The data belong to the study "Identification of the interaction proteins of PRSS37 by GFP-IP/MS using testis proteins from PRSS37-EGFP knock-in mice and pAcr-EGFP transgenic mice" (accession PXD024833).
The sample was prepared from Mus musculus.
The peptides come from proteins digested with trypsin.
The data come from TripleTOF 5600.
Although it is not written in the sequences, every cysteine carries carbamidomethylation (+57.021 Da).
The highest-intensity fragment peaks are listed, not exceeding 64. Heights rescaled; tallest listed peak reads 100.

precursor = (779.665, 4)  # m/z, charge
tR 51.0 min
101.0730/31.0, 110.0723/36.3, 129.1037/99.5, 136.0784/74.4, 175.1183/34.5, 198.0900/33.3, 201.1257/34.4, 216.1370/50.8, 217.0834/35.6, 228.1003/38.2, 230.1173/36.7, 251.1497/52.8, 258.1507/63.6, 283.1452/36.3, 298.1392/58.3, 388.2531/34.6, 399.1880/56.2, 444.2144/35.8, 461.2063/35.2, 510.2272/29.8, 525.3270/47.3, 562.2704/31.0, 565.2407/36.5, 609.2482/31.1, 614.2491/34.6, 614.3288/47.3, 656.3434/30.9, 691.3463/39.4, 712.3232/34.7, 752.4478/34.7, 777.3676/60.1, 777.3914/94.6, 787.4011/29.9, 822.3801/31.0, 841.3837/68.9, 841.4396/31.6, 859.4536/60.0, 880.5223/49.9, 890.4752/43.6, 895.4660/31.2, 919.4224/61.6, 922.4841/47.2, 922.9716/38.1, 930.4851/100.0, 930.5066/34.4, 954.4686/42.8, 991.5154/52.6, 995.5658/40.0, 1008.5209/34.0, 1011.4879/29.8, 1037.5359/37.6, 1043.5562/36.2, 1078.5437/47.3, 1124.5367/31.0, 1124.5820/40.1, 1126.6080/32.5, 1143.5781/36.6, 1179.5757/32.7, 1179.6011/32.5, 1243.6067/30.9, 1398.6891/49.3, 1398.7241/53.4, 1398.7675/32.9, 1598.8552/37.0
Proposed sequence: SKVQSLTDALTQSSASLSSTQDKNLHLQK (confidence 90%)
Modifications: none
Molecular formula: C130H223N39O49
Share of listed intensity explained: 29%
Measured neutral mass: 3114.631 Da
Peak identities:
imm(H)	110.0723
y1-H2O	129.1037
b2	216.1370
y3	388.2531
y11++	656.3434
y12-NH3++	691.3463
y6	752.4478
b8-H2O	841.4396
b8	859.4536
y7	880.5223
y17++	922.4841
b9	930.4851
y8	995.5658
b10	1043.5562
b11-H2O	1126.6080
y12	1398.7241
y14	1598.8552